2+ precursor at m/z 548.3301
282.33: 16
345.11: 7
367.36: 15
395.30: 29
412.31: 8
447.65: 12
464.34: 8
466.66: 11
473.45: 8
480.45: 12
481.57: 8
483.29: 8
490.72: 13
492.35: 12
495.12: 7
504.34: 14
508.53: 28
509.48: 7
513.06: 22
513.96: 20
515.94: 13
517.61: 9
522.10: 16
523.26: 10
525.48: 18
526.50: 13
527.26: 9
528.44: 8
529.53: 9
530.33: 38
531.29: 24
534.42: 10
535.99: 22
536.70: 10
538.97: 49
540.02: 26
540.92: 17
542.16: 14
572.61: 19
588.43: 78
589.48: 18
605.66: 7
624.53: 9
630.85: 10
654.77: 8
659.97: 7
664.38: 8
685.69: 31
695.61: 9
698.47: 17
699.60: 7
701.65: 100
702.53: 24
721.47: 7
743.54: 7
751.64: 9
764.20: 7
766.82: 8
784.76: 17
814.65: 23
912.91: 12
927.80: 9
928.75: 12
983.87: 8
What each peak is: y6 (588.43) | y7 (701.65) | y8 (814.65) | y9 (927.80) | y10^2+ (513.06) | b3 (282.33) | b4 (395.30) | b5 (508.53) | b8 (751.64) | a4 (367.36) | parent-H2O^2+ (538.97) | b5 13C (509.48) | y6 13C (589.48) | y7 13C (702.53)
Best hit: APLIIGADGIR, probability 99%
Calculated monoisotopic mass: 1094.6448 Da; Cleavages seen: 6 of 10; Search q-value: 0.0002; Measured neutral mass: 1094.646 Da

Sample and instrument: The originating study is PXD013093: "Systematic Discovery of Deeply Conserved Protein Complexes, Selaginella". Sample origin: Selaginella moellendorffii. Sample conditions: run type: fraction series; material: green tissue; extract: native protein extract, size exclusion chromatography; fraction: SEC fraction 03. Proteins were cut into peptides with trypsin. The mass spectrometer used for acquisition was Orbitrap Fusion Lumos. Low-resolution MS/MS; allow 0.5 m/z on fragment masses.